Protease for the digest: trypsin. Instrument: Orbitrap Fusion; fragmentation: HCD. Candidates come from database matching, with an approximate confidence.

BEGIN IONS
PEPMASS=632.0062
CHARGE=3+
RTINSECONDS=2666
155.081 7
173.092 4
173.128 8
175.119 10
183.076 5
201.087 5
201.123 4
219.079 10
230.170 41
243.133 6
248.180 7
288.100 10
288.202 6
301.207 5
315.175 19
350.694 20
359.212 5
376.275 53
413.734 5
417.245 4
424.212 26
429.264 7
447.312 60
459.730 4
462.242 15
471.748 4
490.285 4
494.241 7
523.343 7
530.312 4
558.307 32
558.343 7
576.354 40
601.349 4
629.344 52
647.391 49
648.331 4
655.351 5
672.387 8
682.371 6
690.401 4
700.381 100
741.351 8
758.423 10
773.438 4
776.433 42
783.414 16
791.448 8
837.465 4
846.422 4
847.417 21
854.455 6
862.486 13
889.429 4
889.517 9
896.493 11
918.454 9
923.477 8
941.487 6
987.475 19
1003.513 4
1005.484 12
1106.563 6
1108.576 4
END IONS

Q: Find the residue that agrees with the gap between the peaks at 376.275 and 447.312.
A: The separation is 71.037, consistent with alanine (A) at residue mass 71.037.

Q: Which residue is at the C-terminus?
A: Residue: lysine (K).

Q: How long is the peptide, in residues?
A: The peptide has 14 residues.

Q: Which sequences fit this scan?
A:
* [TMT6plex]-AQEAAM[Oxidation]ASIEAEAK[TMT6plex] (prob. 99%)

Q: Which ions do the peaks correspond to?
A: int. EA-28 at 173.092, int. SI-28 at 173.128, int. EA-18 at 183.076, int. EA at 201.087, int. SI at 201.123, int. AM[Oxidation] at 219.079, intact tag at 230.170, int. IE at 243.133, b1 at 301.207, y1 at 376.275, b2 at 429.264, y2 at 447.312, a3 at 530.312, b3 at 558.307, y3-18 at 558.343, y3 at 576.354, a4 at 601.349, b4 at 629.344, y4 at 647.391, a5 at 672.387, b5-18 at 682.371, b5 at 700.381, y5-18 at 758.423, y5 at 776.433, b6-64 at 783.414, b6 at 847.417, b7-64 at 854.455, y6 at 889.517, b7 at 918.454, b8-64 at 941.487, b8-18 at 987.475, b8 at 1005.484

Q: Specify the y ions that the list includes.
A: y1, y2, y3, y4, y5 and y6.

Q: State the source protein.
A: Ryanodine receptor (RyR, Q24498), residues 4600 to 4613; the same sequence is also encoded elsewhere (other genes: 1).

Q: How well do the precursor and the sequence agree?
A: Theoretical m/z = 632.0046, thus error = +2.6 ppm.